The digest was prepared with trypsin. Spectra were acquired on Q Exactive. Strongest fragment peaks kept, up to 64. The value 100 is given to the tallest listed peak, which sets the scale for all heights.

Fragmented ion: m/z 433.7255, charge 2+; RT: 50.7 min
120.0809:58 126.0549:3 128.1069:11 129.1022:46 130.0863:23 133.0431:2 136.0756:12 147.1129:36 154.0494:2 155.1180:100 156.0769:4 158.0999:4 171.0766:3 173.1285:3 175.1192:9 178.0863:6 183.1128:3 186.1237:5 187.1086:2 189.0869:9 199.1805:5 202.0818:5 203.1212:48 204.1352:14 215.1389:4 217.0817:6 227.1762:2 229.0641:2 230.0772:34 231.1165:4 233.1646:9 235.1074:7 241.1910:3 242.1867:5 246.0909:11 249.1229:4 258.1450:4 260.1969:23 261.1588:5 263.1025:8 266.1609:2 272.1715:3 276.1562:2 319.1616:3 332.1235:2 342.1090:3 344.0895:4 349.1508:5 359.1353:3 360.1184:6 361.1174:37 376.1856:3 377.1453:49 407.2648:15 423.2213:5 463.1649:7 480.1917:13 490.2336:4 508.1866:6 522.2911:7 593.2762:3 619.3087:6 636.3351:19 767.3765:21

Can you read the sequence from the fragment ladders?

The precursor, m/z 433.7255 with charge state 2+, has neutral mass 865.436 Da.

In the y series, reading runs from the C-terminus and begins at water plus a proton (19.018):
y1 147.1129: +128.0951 = K
y2 260.1969: +113.0840 = L/I
y3 407.2648: +147.0679 = F
y4 522.2911: +115.0263 = D
y5 636.3351: +114.0440 = N
y6 767.3765: +131.0414 = M
Beyond the last y ion, up to the whole peptide (MH+): 99.07 = V

The peptide VMNDFLK is the match, with a theoretical mass of 865.437 Da. These steps cannot tell L from I.

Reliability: 0.99
Fragment matches: immonium F (120.0809), y1-H2O (129.1022), y1-NH3 (130.0863), y1 (147.1129), a2 (203.1212), b2 (231.1165), y2-H2O (242.1867), y2 (260.1969), internal MND (361.1174), internal DFL (376.1856), internal NDF (377.1453), y3 (407.2648), internal NDFL (490.2336), internal MNDF (508.1866), y4 (522.2911), y5-NH3 (619.3087), y5 (636.3351), y6 (767.3765)